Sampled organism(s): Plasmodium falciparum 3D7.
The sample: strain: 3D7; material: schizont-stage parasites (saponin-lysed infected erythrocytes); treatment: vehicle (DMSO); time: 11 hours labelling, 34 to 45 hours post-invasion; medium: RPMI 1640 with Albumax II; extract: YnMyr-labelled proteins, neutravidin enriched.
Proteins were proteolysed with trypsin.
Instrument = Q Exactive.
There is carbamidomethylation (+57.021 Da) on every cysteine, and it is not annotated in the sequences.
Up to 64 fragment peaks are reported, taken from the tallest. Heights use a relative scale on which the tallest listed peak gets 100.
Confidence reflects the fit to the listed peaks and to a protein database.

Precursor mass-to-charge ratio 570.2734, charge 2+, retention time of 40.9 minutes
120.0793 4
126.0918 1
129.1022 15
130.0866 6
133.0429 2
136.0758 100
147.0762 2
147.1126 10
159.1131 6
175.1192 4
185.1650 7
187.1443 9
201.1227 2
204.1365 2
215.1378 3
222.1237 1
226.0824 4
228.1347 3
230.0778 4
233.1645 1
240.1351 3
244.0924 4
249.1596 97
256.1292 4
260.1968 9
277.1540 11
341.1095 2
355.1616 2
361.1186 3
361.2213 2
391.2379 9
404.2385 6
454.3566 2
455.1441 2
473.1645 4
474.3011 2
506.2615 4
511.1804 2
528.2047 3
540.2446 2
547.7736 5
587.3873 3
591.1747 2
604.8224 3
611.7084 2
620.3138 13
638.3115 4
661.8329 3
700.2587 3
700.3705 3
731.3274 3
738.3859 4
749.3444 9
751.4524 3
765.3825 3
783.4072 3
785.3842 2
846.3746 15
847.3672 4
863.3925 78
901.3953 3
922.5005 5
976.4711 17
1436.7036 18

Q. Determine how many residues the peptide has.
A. Peptide length = 9 residues.

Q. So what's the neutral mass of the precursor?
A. Subtract 1.00728 from the m/z and multiply the result by 2: 1138.532 Da.

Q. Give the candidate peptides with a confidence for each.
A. YLNENDMLK
Certainty: 99%

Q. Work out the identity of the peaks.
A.
- 129.10: y1-H2O
- 130.09: y1-NH3
- 136.08: immonium Y
- 147.11: y1
- 226.08: int(NE-H2O)
- 228.13: int(LN)
- 230.08: int(ND)
- 244.09: int(NE)
- 249.16: a2
- 260.20: y2
- 277.15: b2
- 361.12: int(NDM)
- 391.24: y3
- 473.16: int(NEND)
- 506.26: y4
- 620.31: y5
- 731.33: y6-H2O
- 749.34: y6
- 846.37: y7-NH3
- 863.39: y7
- 976.47: y8